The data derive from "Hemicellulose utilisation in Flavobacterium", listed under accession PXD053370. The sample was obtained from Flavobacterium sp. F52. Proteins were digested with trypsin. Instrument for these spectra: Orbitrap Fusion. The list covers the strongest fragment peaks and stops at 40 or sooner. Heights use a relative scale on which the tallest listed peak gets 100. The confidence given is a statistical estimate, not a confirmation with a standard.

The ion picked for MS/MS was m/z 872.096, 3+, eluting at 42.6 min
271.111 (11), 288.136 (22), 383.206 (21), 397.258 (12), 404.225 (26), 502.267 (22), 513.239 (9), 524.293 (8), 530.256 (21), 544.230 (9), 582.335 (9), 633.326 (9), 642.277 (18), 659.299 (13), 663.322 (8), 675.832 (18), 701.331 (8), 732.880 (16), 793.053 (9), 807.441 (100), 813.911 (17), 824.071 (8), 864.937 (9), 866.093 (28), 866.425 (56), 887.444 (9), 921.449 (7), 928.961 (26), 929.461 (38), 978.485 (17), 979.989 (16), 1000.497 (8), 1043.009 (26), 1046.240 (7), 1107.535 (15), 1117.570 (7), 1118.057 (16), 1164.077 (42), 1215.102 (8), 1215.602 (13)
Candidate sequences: {"WTLEEVETYLSENNVPQNALHK": "very likely, 90%"}
Molecular formula: C116H176N30O39
Matched intensity: 72%
Bonds covered: 10 of 21
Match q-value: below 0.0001
Protein match: Adenosine 5'-phosphosulfate reductase (cysH, A0A444W3I4)
Observed mass: 2613.266 Da
Order not fixed by the main ion series: W1-T2, E7-T8, Y9-L10, S11-V15, P16-Q17, N18-A19, L20-K22
What each peak is:
y(3) +LHK: 397.258
y(5) +NA: 582.335
y(7) +PQ: 807.441
y(7)^2: 404.225
y(12)^2: 675.832
y(14)^2 +YL: 813.911
y(16)^2 +ET: 928.961
y(17)^2 +V: 978.485
y(18)^2 +E: 1043.009
y(19)^2 +E: 1107.535
y(20)^2 +L: 1164.077
b(2) +WT: 288.136
b(4) +LE: 530.256
b(5) +E: 659.299
y(9)-NH3^2: 502.267
y(10)-NH3: 1117.570
b(3)-H2O: 383.206
precursor-H2O^3: 866.093
precursor-NH3^3: 866.425
y(16)^2 isotope: 929.461